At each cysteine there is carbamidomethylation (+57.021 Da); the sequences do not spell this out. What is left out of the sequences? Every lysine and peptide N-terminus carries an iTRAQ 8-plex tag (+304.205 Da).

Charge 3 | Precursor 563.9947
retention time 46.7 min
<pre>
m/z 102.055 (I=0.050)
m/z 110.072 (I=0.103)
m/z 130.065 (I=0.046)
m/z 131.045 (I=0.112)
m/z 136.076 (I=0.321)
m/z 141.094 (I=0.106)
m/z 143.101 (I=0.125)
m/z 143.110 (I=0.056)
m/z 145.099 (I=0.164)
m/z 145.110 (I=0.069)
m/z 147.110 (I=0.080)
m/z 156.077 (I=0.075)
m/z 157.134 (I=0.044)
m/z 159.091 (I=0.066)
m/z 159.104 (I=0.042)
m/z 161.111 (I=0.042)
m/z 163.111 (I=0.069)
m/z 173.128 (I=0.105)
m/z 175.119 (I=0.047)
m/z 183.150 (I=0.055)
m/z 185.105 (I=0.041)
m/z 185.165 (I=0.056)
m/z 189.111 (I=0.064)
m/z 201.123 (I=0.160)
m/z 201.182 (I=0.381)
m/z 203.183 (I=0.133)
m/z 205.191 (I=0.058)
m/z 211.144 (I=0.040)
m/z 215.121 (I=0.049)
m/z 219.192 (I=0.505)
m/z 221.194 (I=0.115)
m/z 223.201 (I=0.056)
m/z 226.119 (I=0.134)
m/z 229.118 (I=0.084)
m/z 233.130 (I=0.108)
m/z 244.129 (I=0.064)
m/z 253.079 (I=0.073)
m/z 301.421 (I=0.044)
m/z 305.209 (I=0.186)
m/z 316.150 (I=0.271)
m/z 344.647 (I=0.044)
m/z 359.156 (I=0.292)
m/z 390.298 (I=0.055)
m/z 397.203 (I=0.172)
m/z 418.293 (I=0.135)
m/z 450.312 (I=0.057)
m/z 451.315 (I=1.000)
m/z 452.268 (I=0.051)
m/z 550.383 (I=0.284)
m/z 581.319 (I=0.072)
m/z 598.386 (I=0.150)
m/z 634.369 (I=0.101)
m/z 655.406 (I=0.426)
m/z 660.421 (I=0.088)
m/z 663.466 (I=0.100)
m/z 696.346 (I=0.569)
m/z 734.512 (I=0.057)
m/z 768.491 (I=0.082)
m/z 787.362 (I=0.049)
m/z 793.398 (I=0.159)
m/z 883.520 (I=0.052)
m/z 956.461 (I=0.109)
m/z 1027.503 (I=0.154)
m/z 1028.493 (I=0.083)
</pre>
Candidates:
1. FEDPYALVK - confident, 99%
PTMs: only the fixed ones
Chemical formula: C66[13C]14H124N16[15N]2O21
Intensity explained: 34%
Backbone bonds with an ion: 7 of 8
Protein match: Glucosidase II subunit alpha (C7M84_001073, A0A3R7PRD0)
Residues: 101-109
Neutral mass: 1688.962 Da
Order taken from the database: F1-E2
Peak annotations: imm. E = 102.055, imm. Y = 136.076, whole tag = 305.209, y1+ = 451.315, y2+ = 550.383, b2+ = 581.319, y3+ = 663.466, b3+ = 696.346, b4+ = 793.398, b5+ = 956.461, b6+ = 1027.503

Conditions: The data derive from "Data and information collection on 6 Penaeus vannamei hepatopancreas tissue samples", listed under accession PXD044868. The sample was prepared from Penaeus vannamei. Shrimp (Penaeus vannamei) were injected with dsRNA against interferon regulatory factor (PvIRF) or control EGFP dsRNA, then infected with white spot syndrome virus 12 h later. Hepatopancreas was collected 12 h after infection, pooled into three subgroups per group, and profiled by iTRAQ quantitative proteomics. Sample details: material: hepatopancreas; treatment: white spot syndrome virus infection; time: 12 h post infection. Proteolysis: trypsin. Run on Q Exactive HF.